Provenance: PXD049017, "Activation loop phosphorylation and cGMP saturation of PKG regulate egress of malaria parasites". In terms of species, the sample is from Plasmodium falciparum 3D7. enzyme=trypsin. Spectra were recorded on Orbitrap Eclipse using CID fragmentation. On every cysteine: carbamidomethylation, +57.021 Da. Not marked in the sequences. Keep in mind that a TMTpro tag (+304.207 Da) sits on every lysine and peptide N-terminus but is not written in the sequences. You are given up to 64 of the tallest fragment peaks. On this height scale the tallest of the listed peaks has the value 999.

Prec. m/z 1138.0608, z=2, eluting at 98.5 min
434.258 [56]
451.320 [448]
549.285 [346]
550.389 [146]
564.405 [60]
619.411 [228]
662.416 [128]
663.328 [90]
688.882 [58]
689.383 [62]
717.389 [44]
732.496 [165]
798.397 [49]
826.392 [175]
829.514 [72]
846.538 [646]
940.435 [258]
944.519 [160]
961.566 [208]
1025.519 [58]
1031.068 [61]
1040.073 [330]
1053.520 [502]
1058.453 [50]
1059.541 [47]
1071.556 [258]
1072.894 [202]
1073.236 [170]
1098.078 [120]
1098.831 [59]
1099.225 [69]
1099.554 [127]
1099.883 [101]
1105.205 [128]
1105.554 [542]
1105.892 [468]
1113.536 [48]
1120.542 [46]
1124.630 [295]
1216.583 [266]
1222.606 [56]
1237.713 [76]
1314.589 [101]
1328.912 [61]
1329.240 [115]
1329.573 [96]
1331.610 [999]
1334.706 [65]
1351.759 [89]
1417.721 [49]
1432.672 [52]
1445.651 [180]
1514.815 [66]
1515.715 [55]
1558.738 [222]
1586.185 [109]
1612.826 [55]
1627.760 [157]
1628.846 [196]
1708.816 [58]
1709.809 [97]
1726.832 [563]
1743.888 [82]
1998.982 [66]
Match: EDNYNIYDNLS[Phospho]VK
How sure: 0.99
Runners-up: none
Mods: phosphorylation on S11 | Molecular formula: C85[13C]14H154N19[15N]4O35P | Precursor mass error: +0.2 ppm | From protein: Serine/threonine-protein phosphatase (PF3D7_0925400, Q8I2Q4) | Protein's organism: Plasmodium falciparum | Observed mass: 2274.107 Da | Stretches of unproven order: none
Peak labels:
434.258	b1
451.320	y1
549.285	b2
550.389	y2
619.411	y3-H3PO4
663.328	b3
717.389	y3
732.496	y4-H3PO4
798.397	a4
826.392	b4
846.538	y5-H3PO4
940.435	b5
944.519	y5
961.566	y6-H3PO4
1025.519	a6
1053.520	b6
1059.541	y6
1124.630	y7-H3PO4
1216.583	b7
1222.606	y7
1237.713	y8-H3PO4
1314.589	b8-NH3
1331.610	b8
1351.759	y9-H3PO4
1445.651	b9
1514.815	y10-H3PO4
1558.738	b10
1627.760	b11-H3PO4
1708.816	y11-H2O
1709.809	y11-NH3
1726.832	y11
1743.888	y12-H3PO4